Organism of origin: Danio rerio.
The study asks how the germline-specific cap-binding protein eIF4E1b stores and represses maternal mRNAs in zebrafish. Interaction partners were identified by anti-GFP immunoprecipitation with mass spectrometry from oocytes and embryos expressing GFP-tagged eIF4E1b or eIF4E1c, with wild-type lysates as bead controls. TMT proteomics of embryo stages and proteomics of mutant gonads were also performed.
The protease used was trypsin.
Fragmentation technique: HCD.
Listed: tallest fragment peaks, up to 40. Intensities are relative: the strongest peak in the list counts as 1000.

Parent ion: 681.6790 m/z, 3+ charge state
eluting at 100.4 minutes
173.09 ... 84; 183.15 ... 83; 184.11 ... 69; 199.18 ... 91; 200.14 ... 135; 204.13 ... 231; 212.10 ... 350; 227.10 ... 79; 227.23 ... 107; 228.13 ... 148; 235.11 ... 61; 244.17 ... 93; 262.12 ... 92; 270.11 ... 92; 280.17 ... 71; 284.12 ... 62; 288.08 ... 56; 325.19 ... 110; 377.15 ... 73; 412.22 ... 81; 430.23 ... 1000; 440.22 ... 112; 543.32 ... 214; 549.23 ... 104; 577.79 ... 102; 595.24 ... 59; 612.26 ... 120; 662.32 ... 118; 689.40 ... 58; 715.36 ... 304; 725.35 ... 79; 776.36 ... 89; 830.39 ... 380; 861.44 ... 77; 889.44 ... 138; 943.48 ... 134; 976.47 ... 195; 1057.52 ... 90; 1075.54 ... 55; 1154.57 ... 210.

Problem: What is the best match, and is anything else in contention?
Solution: ATDFNINLPNIDGDIPEGK (fairly confident, 90%)

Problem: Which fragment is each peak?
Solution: 173.09 (b2) | 184.11 (int PN-CO) | 200.14 (int NI-CO) | 204.13 (y2) | 212.10 (int PN) | 227.10 (int PE) | 228.13 (int NI) | 262.12 (int FN) | 270.11 (b3-H2O) | 284.12 (int PEG) | 288.08 (int DGD) | 325.19 (int NLP) | 377.15 (int DFN) | 412.22 (y4-H2O) | 430.23 (y4) | 440.22 (int PNID) | 543.32 (y5) | 549.23 (b5) | 577.79 (y11(2+)) | 612.26 (int PNIDGD) | 662.32 (b6) | 715.36 (y7) | 776.36 (b7) | 830.39 (y8) | 889.44 (b8) | 943.48 (y9) | 1057.52 (y10) | 1154.57 (y11)

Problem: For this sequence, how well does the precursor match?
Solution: The mass error is +9.5 ppm, as the calculated m/z is 681.6725.

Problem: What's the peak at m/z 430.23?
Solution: m/z 430.23 is identified as y4, representing the last 4 residues (PEGK), charge 1+.

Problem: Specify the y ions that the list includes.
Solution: y2, y4, y5, y7, y8, y9, y10 and y11.